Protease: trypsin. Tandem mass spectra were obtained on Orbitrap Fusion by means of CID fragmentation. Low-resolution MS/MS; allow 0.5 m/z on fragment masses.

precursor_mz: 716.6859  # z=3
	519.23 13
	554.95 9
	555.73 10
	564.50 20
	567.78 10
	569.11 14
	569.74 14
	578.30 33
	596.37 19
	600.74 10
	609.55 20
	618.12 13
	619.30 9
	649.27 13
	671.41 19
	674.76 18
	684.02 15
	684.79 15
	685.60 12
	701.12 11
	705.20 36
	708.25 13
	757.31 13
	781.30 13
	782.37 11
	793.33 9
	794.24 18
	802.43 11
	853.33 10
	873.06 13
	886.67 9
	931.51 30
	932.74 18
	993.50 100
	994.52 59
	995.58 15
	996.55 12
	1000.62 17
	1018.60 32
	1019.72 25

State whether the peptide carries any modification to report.
Yes, a TMT 6/10/11-plex tag on the N-terminus.

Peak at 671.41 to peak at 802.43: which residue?
The gap is 131.02, which matches methionine (M), residue mass 131.04.

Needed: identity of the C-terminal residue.
R, that is, arginine.

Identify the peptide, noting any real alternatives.
[TMT6plex]-EQLAMESHPDYVAAMAR (confidence 99%)

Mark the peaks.
519.23 is y5, 578.30 is b8^2, 609.55 is y11^2, 671.41 is b4, 781.30 is y7, 802.43 is b5, 886.67 is b14^2 or y16-H2O^2, 931.51 is b6, 993.50 is y9, 994.52 is y9 13C, 1018.60 is b7, 1019.72 is b7 13C

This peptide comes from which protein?
Uncharacterized protein (PAPYR_8508, A0ABQ8UD73), residues 129 to 145.

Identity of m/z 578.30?
m/z 578.30 is identified as b8^2, representing the first 8 residues (EQLAMESH), charge 2+.

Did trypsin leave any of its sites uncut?
None.

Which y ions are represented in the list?
y5, y7, y9 and y11.